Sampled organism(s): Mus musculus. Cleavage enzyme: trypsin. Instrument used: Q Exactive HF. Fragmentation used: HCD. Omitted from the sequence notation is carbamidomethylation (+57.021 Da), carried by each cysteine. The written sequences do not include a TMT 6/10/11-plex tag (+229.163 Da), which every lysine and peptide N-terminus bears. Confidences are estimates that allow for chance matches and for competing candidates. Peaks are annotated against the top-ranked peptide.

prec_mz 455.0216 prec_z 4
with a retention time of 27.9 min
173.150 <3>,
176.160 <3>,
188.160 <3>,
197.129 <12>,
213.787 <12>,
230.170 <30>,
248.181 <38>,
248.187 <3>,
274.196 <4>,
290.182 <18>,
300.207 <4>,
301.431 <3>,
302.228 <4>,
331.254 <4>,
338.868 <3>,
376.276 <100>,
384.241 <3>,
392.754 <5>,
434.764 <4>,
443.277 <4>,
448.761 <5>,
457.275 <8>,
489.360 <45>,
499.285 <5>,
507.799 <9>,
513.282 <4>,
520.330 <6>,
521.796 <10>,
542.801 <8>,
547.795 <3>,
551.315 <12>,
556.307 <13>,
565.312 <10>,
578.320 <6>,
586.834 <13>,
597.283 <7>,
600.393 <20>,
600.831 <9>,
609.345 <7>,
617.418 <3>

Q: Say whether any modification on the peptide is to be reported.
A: No, there is none to report.

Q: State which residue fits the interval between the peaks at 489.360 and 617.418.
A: Subtraction gives 128.058, which matches the residue mass of glutamine (Q) (128.059).

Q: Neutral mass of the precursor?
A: 1816.057 Da, i.e. (m/z − 1.00728) × 4.

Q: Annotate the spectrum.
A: 376.28 y(1) +K; 489.36 y(2) +L; 617.42 y(3) +Q; 392.75 b(4)^2; 457.28 b(5)^2 +E; 521.80 b(6)^2 +E; 565.31 b(7)^2 +S; 600.83 b(8)^2 +A; 600.39 y(3)-17; 384.24 b(4)-17^2; 448.76 b(5)-17^2; 513.28 b(6)-17^2; 556.31 b(7)-18^2; 230.17 tag ion

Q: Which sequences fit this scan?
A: RRLEEESAQLK, 99%

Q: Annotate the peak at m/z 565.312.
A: Identity of m/z 565.312: b(7)^2 - the first 7 residues (RRLEEES), charge 2+.

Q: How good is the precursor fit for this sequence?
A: Compared with the calculated m/z (455.0216), the error amounts to 0.0 ppm.